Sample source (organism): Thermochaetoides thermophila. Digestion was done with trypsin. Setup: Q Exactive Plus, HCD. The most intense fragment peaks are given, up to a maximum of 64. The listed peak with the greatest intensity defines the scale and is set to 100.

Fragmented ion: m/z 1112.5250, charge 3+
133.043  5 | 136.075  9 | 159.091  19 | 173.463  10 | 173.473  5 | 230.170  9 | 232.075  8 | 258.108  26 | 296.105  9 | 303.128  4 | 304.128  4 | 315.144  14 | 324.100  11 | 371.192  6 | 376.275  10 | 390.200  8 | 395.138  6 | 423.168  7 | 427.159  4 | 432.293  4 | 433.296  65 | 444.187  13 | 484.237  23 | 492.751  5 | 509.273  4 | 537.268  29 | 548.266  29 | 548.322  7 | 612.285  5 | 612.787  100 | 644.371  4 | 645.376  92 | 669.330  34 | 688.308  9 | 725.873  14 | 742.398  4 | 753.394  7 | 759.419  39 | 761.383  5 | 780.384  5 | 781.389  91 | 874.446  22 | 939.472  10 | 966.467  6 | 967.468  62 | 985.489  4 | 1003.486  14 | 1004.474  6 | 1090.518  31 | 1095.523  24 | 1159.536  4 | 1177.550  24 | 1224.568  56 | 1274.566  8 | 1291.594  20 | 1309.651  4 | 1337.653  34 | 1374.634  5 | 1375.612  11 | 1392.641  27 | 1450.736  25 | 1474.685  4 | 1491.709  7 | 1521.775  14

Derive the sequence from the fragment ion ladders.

Precursor neutral mass is 3334.553 Da (m/z 1112.5250, charge state 3+).

Start at 19.018 (water plus a proton) and follow the y series from the C-terminus:
y1 376.275: +357.257 = K(+229.16)
y2 433.296: +57.021 = G
y3 548.322: +115.026 = D
y4 645.376: +97.054 = P
y5 759.419: +114.043 = N
y6 874.446: +115.027 = D
y7 1003.486: +129.040 = E
y8 1090.518: +87.032 = S
y9 1177.550: +87.032 = S
y10 1291.594: +114.044 = N
y11 1392.641: +101.047 = T
y12 1491.709: +99.068 = V
Remaining mass between the last y ion and MH+: 1843.85 = an unread stretch

b-ion ladder, read starting at the N-terminus, from a single proton (1.007):
b1 390.200: +389.193 = C(+57.02) with the terminal +229.16
b2 537.268: +147.068 = F
b4 781.389: +244.121 = tentatively F + P, or L/I + M, order unknown
b5 967.468: +186.079 = W
b6 1095.523: +128.055 = Q
b7 1224.568: +129.045 = E
b8 1337.653: +113.085 = L/I
b9 1450.736: +113.083 = L/I
b10 1521.775: +71.039 = A

The complement of y 1491.709 lies 323.08 from b 1521.775: tentatively C(+57.02) + Y, order unknown

Together the steps give (+229.16)-C(+57.02)F[gap 244.121]WQELLA[gap 323.08]VTNSSEDNPDGK(+229.16), with each open stretch written as its mass. L stands for leucine or isoleucine, which have the same mass.

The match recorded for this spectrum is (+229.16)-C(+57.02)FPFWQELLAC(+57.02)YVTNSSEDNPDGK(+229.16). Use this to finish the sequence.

The gap of 244.121 is PF, calculated 244.121.
The gap of 323.08 is C(+57.02)Y, calculated 323.094.
Total: 3334.568 Da calculated, 3334.553 Da from the precursor.

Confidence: 99%
Ions assigned: 376.275 [y1] | 433.296 [y2] | 548.322 [y3] | 645.376 [y4] | 759.419 [y5] | 874.446 [y6] | 1003.486 [y7] | 1090.518 [y8] | 1177.550 [y9] | 1291.594 [y10] | 1392.641 [y11] | 1491.709 [y12] | 390.200 [b1] | 537.268 [b2] | 781.389 [b4] | 967.468 [b5] | 1095.523 [b6] | 1224.568 [b7] | 1337.653 [b8] | 1450.736 [b9] | 1521.775 [b10] | 742.398 [y5-NH3] | 1159.536 [y9-H2O] | 1274.566 [y10-NH3] | 1374.634 [y11-H2O] | 1375.612 [y11-NH3] | 688.308 [y11-NH3^2+] | 1474.685 [y12-NH3] | 509.273 [a2] | 753.394 [a4] | 939.472 [a5] | 1309.651 [a8] | 232.075 [int AC(+57.02)] | 258.108 [int QE] | 296.105 [int C(+57.02)Y-CO] | 303.128 [int TNS] | 315.144 [int WQ] | 324.100 [int C(+57.02)Y] | 371.192 [int QEL] | 395.138 [int AC(+57.02)Y] | 423.168 [int C(+57.02)YV] | 444.187 [int WQE] | 133.043 [C(cam) immonium] | 136.075 [Y immonium] | 159.091 [W immonium] | 230.170 [intact tag]